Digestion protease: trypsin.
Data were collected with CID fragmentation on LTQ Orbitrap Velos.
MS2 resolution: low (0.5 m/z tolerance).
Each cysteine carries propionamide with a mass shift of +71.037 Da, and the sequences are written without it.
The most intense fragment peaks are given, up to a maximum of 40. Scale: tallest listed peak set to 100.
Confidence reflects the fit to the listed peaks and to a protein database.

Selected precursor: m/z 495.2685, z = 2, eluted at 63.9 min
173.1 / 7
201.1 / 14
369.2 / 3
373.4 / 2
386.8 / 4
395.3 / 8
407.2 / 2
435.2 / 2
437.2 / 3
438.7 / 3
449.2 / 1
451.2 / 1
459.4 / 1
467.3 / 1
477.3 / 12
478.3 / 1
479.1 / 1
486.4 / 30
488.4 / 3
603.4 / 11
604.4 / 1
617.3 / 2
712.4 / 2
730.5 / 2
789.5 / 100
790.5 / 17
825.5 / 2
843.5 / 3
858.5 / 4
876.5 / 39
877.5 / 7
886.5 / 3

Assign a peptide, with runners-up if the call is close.
ISWDDLIK
Confidence: near certain, 99%
Other candidates: none found

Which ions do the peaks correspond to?
ion	m/z
y3	373.4
y4	488.4
y5	603.4
y6	789.5
y6^2+	395.3
y7	876.5
y7^2+	438.7
b2	201.1
b5	617.3
b7	843.5
y7-H2O	858.5
b3-H2O	369.2
b6-H2O	712.4
b7-H2O	825.5
a2	173.1
p-H2O^2+	486.4
y5 isotope	604.4
y6 isotope	790.5
y7 isotope	877.5

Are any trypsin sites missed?
The peptide contains none.

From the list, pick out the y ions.
y3, y4, y5, y6 and y7.